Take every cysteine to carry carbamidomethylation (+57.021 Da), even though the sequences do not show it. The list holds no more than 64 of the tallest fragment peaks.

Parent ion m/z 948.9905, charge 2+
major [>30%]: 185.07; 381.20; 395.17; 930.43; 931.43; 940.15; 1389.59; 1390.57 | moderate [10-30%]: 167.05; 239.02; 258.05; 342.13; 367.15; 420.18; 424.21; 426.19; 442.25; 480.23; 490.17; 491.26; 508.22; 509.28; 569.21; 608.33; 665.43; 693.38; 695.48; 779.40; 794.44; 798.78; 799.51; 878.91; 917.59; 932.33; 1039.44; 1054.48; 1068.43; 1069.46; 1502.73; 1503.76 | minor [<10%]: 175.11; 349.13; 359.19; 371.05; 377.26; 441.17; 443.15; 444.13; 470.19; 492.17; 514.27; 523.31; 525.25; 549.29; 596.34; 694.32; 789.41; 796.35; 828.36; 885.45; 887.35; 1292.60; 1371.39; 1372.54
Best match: HTGVIPTHHQFITNER(+10.01), confident, 99%
Mods: a heavy SILAC label on R16
Chemical formula: C77[13C]6H127N23[15N]4O24
Bonds covered: 8 of 15
Protein match: Sorbin and SH3 domain-containing protein 1 (SORBS1, Q9BX66)
Protein positions: 761-776
Observed mass: 1895.966 Da
Annotated peaks: y11 1389.59, y1 185.07, y11 13C 1390.57, precursor-H2O(2+) 940.15, b4 395.17, b5 508.22, y11(2+) 695.48, b2 239.02, a4 367.15, y8 1054.48, b5-H2O 490.17, y12 1502.73, y1-H2O 167.05, y12 13C 1503.76, a5 480.23, b5 13C 509.28, b4-H2O 377.26, y9(2+) 596.34, y6 789.41, y10 1292.60

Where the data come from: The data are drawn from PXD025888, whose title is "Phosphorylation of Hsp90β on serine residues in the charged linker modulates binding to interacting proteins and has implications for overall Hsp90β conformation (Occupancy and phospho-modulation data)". The sample analysed here came from Homo sapiens. The spectra were recorded on Orbitrap Fusion. The fragment scans are low resolution (about ±0.5 m/z).